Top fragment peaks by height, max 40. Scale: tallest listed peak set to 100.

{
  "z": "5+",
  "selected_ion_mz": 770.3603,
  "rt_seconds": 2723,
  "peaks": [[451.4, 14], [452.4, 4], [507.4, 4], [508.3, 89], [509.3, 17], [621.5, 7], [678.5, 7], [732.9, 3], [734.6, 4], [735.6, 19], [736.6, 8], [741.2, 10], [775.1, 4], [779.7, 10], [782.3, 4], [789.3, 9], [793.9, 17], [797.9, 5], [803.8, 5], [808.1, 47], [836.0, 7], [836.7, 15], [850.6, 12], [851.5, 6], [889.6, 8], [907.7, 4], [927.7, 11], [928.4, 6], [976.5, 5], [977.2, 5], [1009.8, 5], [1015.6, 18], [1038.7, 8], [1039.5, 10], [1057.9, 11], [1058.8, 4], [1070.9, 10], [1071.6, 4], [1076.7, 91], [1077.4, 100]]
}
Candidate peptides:
1) (itraq8)-GTDYENVQIHM(ox)GTIHPEFC(cam)DDM(ox)DAGGLGK(itraq8) (confidence 90%)
Mods: an iTRAQ 8-plex tag on the N-terminus, oxidation on M11, carbamidomethylation on C19, oxidation on M22 and an iTRAQ 8-plex tag on K29
Mass error: -2.5 ppm
Intensity explained: 46%
Bonds covered: 6 of 28
Order taken from the database: G1-D21, M22-A24
Peak identities: b26 3+ 1076.7, y2 508.3, y5 735.6, y2 M+1 509.3, y1 451.4, b21 3+ 927.7, b16 2+ or b25 3+ 1057.9, b24 3+ 1038.7, y5 M+1 736.6, y3 621.5, y4 678.5, y1 M+1 452.4

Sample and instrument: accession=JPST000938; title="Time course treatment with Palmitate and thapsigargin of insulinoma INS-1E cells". The biological material was derived from Rattus rattus. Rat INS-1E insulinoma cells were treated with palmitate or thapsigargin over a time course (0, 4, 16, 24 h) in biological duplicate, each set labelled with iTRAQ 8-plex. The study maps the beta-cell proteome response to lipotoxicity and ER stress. Sample details: material: INS-1E insulinoma cells; strain: INS-1E. Digested with trypsin. For these measurements the instrument was LTQ Orbitrap Velos and fragmentation was done by CID. The fragment scans are low resolution (about ±0.5 m/z).